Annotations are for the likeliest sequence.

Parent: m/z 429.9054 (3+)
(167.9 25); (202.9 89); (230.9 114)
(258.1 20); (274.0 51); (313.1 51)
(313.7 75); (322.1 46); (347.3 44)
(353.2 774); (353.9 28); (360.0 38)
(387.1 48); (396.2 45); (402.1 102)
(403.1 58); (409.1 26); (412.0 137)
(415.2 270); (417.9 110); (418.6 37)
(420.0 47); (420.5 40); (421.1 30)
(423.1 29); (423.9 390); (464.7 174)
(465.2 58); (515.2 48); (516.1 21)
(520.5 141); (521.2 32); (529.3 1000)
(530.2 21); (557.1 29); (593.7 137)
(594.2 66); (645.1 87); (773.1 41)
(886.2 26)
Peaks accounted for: y3 +KVR 402.1 | y4 +L 515.2 | y4 2+ 258.1 | y11 2+ 593.7 | b4 2+ 202.9 | b8 773.1 | b9 +L 886.2 | b11 2+ +KV 557.1 | prec-H2O 3+ 423.9 | y4 isotope 516.1
ID: TVM[Oxidation]GAAPELKVR
Posterior probability: 45%
Precursor neutral mass: 1286.694 Da

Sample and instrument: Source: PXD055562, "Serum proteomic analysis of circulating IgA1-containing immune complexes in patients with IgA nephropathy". The sample originates from Homo sapiens. The protease here was trypsin. Analysis was carried out on LTQ Orbitrap Velos. The fragment scans are low resolution (about ±0.5 m/z).